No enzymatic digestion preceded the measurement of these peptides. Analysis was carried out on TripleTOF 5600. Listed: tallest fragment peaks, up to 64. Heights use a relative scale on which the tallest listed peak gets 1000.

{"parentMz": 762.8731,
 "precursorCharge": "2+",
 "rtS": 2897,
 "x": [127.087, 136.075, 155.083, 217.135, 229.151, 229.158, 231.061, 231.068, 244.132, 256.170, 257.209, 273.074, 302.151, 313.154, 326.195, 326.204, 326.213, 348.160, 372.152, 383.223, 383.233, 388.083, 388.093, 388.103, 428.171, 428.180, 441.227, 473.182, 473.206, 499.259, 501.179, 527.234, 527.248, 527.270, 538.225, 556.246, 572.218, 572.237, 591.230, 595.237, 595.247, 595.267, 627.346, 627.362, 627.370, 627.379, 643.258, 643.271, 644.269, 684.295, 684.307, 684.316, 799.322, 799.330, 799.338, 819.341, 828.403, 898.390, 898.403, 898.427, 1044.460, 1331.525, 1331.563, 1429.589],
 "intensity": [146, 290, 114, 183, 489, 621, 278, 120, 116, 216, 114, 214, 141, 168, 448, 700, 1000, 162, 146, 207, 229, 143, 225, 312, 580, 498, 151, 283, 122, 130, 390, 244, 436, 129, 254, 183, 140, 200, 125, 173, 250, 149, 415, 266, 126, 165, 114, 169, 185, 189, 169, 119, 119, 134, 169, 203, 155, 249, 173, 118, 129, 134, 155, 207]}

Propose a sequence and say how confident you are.
1) [-17.0265]-QPYPSGADVPFGPPL: 99%

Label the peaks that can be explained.
Y immonium at 136.075, y2 at 229.158, internal PFG at 302.151, y3 at 326.204, b3 at 372.152, y4 at 383.233, b5-H2O at 538.225, b5 at 556.246, b6-H2O at 595.247, y6 at 627.346, b7 at 684.295, b8 at 799.322, b9 at 898.390

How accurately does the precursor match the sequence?
The error is +1.3 ppm, given a calculated m/z of 762.8721.

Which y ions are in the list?
y2, y3, y4 and y6.